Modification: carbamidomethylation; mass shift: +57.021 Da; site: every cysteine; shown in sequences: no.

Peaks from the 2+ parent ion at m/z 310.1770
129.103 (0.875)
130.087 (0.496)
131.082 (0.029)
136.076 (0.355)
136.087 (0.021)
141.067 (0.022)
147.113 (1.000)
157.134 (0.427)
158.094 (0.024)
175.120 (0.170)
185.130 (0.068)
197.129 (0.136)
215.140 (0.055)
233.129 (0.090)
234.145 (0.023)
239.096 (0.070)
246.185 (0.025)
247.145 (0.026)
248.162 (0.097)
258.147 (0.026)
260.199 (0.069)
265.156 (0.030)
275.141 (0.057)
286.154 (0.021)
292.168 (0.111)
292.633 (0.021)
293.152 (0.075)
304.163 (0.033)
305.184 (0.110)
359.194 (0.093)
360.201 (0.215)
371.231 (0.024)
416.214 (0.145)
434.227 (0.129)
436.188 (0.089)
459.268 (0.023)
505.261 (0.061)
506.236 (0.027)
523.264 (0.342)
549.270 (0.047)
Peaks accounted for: none made
Best match: not identified
Neutral mass: 618.339 Da

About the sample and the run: Source organism: Arabidopsis thaliana. Recorded for this sample: strain: Col-0; genotype: wild type; material: seedlings (cotyledons); treatment: none (no lincomycin); time: 6 days after sowing; extract: soluble protein fraction. The protease here was trypsin. Note that the instrument was Q Exactive.